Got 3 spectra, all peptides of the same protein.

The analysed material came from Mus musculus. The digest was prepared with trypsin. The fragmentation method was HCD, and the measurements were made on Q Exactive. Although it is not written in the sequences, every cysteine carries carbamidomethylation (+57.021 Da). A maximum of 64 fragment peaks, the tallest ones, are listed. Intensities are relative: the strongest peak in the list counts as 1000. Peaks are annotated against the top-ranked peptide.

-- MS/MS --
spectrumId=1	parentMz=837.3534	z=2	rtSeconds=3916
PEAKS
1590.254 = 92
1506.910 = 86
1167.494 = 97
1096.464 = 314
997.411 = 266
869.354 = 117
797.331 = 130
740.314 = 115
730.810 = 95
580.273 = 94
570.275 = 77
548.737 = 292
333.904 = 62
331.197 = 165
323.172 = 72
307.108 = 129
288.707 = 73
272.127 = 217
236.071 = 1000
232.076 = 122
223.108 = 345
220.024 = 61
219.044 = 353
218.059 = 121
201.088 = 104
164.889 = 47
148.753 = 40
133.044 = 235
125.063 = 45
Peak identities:
immonium C(cam) 133.044
b2 201.088
y2-H2O 218.059
AC internal 232.076
y2 236.071
AEA internal 272.127
y3 307.108
PPQ internal 323.172
b6 580.273
b7 740.314
b8 869.354
b9 997.411
b10 1096.464
b11 1167.494
Candidate peptides:
1) AEGPPQCEQVAEAACG (confidence 99%)

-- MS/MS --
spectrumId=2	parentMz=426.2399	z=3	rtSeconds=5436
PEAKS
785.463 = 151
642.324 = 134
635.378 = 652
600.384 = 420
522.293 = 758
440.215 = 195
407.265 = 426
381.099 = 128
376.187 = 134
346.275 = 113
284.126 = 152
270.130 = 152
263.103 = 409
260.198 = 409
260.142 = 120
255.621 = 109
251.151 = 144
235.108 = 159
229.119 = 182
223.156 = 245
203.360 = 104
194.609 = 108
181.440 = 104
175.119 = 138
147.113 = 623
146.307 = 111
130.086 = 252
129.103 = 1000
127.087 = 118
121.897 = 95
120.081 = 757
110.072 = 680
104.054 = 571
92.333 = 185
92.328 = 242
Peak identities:
immonium M 104.054
immonium F 120.081
y1-H2O 129.103
y1-NH3 130.086
y1 147.113
EV internal 229.119
DF-CO internal 235.108
b2 260.142
y2 260.198
DF internal 263.103
GPE internal 284.126
LDF internal 376.187
y3 407.265
y4 522.293
y5 635.378
b6 642.324
Candidate peptides:
1) MKGPEVLDFIK (confidence 99%)

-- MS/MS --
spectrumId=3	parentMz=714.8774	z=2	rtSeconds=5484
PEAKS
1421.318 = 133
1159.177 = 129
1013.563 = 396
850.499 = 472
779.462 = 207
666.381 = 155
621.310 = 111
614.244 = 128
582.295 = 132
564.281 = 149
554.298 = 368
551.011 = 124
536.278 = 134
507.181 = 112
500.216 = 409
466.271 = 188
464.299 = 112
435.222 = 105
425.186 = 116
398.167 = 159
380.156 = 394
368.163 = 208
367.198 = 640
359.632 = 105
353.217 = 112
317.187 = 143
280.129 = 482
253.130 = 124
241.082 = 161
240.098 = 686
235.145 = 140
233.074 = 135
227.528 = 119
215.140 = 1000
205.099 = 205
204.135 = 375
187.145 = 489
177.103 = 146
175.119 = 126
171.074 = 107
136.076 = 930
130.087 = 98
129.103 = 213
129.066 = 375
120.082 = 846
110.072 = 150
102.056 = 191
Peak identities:
a1 102.056
y1-H2O 129.103
y1-NH3 130.087
immonium Y 136.076
y2 204.135
b2-H2O 240.098
b2-NH3 241.082
y3 367.198
b4-H2O 398.167
YALS internal 435.222
y4 466.271
y6 666.381
y7 779.462
y8 850.499
y9 1013.563
Candidate peptides:
1) EQGTYALSLVYGK (confidence 99%)

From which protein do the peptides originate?
Tyrosine-protein kinase ZAP-70 (Zap70, P43404).

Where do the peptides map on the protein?
EQGTYALSLVYGK (194-206), MKGPEVLDFIK (542-552), AEGPPQCEQVAEAACG (603-618).

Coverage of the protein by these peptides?
Together they cover 40 out of 618 residues (6%).